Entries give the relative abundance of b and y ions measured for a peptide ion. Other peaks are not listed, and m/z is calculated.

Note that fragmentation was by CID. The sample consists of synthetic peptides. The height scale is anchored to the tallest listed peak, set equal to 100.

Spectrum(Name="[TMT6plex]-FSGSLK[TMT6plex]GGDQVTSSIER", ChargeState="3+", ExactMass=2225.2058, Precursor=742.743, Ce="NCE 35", mzs=np.array([654.372, 1034.511, 1026.554, 919.484, 925.495, 718.401, 767.935, 539.837, 721.408, 905.491, 692.357, 861.975, 809.952, 1148.554, 596.858, 818.459, 853.468, 377.239, 568.347, 591.310, 608.324, 881.978, 464.271, 521.292, 546.270, 753.410, 962.033, 504.278, 791.426, 1091.533, 574.781, 1078.666, 417.246, 1307.736]), intensities=np.array([100, 43, 39, 33, 23, 16, 15, 10, 10, 10, 8, 8, 7, 7, 6, 6, 6, 5, 5, 5, 5, 5, 4, 4, 4, 4, 4, 3, 3, 3, 2, 2, 1, 1]), ann=["b9²⁺", "y9", "b16²⁺", "y8", "y16²⁺", "b10²⁺", "b11²⁺", "b6²⁺", "b5", "b14²⁺", "y6", "b13²⁺", "y13²⁺", "y11", "b8²⁺", "b12²⁺", "y14²⁺", "b1", "b7²⁺", "y5", "b4", "y15²⁺", "b2", "b3", "y10²⁺", "y12²⁺", "b15²⁺", "y4", "y7", "y10", "y11²⁺", "b6", "y3", "b9"])

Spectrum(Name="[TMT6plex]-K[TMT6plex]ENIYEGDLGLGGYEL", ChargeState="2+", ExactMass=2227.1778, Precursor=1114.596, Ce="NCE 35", mzs=np.array([1049.049, 789.432, 704.380, 1407.752, 845.974, 984.528, 874.485, 902.996, 1235.704, 760.922, 1520.836, 943.598, 821.440, 1577.858, 830.514, 1690.942, 716.471, 587.428, 1292.725, 708.356, 993.489, 1285.595, 651.335, 1804.984]), intensities=np.array([100, 74, 71, 48, 44, 37, 36, 35, 31, 20, 20, 19, 12, 10, 8, 8, 7, 6, 5, 4, 4, 3, 2, 1]), ann=["b15²⁺", "b10²⁺", "b8²⁺", "b8", "b11²⁺", "b14²⁺", "b12²⁺", "b13²⁺", "b6", "b9²⁺", "b9", "b4", "y8", "b10", "b3", "b11", "b2", "b1", "b7", "y7", "y10", "y12", "y6", "b13"])

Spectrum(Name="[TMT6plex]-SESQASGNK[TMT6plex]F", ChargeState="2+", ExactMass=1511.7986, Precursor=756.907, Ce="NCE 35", mzs=np.array([674.367, 1067.568, 852.478, 781.441, 661.335, 732.373, 446.245, 694.409, 819.405, 990.469, 523.344, 980.536, 1196.611, 533.277, 317.202, 637.387, 876.426, 534.288]), intensities=np.array([100, 74, 66, 65, 56, 49, 47, 42, 24, 24, 21, 21, 21, 20, 16, 14, 10, 1]), ann=["b9²⁺", "y8", "y6", "y5", "b4", "b5", "b2", "y4", "b6", "b8", "y2", "y7", "y9", "b3", "b1", "y3", "b7", "y8²⁺"])

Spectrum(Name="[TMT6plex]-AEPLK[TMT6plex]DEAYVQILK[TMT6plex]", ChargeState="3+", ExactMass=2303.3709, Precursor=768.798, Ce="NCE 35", mzs=np.array([556.839, 738.411, 851.974, 489.360, 730.502, 938.071, 787.945, 656.879, 621.361, 908.516, 602.444, 829.571, 376.276, 430.250, 1192.714, 992.634, 965.059, 1063.671, 499.326, 1002.593, 301.207, 833.003, 1307.741, 1112.672, 640.387, 889.545, 1312.751, 1475.815, 1574.883, 527.303, 997.645]), intensities=np.array([100, 69, 59, 42, 42, 42, 39, 37, 35, 34, 32, 28, 27, 27, 21, 16, 14, 14, 9, 8, 6, 5, 4, 3, 2, 2, 2, 2, 2, 1, 1]), ann=["b6²⁺", "b9²⁺", "b11²⁺", "y2", "y4", "y12²⁺", "b10²⁺", "b8²⁺", "b7²⁺", "b12²⁺", "y3", "y5", "y1", "b2", "y8", "y6", "b13²⁺", "y7", "b5²⁺", "y13²⁺", "b1", "y10²⁺", "y9", "b6", "b4", "y11²⁺", "b8", "b9", "b10", "b3", "b5"])

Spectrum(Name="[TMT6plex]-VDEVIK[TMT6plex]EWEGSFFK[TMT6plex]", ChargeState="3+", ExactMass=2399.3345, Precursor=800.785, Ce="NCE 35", mzs=np.array([636.384, 814.466, 1036.559, 444.266, 979.045, 729.424, 914.524, 1129.588, 943.509, 571.863, 865.972, 523.344, 573.308, 785.461, 793.945, 864.990, 672.377, 670.413, 1013.040, 757.445, 376.276, 1258.631, 822.456, 939.506, 329.239, 808.448, 1271.761, 1142.719, 1457.840, 1586.883, 1615.888]), intensities=np.array([100, 96, 72, 68, 60, 51, 47, 46, 42, 40, 39, 35, 32, 32, 30, 30, 28, 26, 25, 23, 21, 21, 16, 16, 14, 9, 5, 4, 4, 4, 2]), ann=["b7²⁺", "y5", "y13²⁺", "b2", "y12²⁺", "b8²⁺", "y11²⁺", "y7", "y6", "b6²⁺", "b11²⁺", "y2", "b3", "b5", "b9²⁺", "y10²⁺", "b4", "y3", "b13²⁺", "y4", "y1", "y8", "b10²⁺", "b12²⁺", "b1", "y9²⁺", "b7", "b6", "b8", "b9", "y9"])